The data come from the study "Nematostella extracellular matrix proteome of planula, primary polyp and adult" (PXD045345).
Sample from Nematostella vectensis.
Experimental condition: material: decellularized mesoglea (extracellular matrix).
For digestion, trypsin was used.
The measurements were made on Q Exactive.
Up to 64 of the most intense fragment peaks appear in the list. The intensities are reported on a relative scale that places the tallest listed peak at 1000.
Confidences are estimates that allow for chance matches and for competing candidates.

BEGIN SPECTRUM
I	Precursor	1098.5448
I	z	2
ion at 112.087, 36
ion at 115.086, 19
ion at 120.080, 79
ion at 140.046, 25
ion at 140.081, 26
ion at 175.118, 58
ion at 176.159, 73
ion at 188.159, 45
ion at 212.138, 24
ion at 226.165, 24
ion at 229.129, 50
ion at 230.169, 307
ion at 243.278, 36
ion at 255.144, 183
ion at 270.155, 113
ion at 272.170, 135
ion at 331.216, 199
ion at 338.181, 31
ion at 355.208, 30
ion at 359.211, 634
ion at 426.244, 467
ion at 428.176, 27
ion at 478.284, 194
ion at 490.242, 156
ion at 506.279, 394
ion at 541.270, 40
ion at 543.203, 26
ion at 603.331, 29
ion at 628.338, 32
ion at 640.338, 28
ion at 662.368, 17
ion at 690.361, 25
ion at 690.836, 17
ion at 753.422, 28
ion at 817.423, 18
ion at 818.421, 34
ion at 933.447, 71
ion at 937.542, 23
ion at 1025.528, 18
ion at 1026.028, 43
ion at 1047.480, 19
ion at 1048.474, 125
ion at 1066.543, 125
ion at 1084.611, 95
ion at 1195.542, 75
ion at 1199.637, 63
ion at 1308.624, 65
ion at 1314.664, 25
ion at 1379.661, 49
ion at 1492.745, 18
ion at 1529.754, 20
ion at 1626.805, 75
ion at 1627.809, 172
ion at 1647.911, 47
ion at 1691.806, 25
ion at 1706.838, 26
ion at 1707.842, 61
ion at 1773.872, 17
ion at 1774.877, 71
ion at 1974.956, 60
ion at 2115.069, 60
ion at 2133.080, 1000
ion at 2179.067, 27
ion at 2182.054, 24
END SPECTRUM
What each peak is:
175.118 → y1 +R
272.170 → y2 +P
490.242 → y4 +AM[+15.9949]
817.423 → y7 +LVD
359.211 → b1 +[+229.1629]-E
506.279 → b2 +F
603.331 → b3 +P
690.361 → b4 +S
818.421 → b5 +Q
933.447 → b6 +D
1048.474 → b7 +D
1195.542 → b8 +F
1308.624 → b9 +L
1379.661 → b10 +A
1492.745 → b11 +L
1706.838 → b13 +VD
255.144 → y2-NH3
355.208 → y3-CH4SO
426.244 → y4-CH4SO
541.270 → y5-CH4SO
640.338 → y6-CH4SO
753.422 → y7-CH4SO
937.542 → y9-CH4SO
1084.611 → y10-CH4SO
1199.637 → y11-CH4SO
1314.664 → y12-CH4SO
1529.754 → y14-CH4SO
1626.805 → y15-CH4SO
1773.872 → y16-CH4SO
331.216 → a1
478.284 → a2
662.368 → a4
1066.543 → parent-CH4SO++
428.176 → PSQD internal
543.203 → PSQDD internal
112.087 → imm(R-NH3)
120.080 → imm(F)
230.169 → tag ion
Possible peptides:
- [+229.1629]-EFPSQDDFLALVDAM[+15.9949]PR: 99%
Modified residues: a TMT 6/10/11-plex tag on the N-terminus and oxidation on M15
Molecular formula: C95[13C]4H151N22[15N]O31S
Calculated mass: 2195.0772 Da
Precursor mass error: -1.0 ppm
Bond coverage: 14 of 16
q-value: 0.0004
Taxon: Nematostella vectensis
Observed mass: 2195.075 Da
Residues the ladder does not order: V12-D13, A14-M15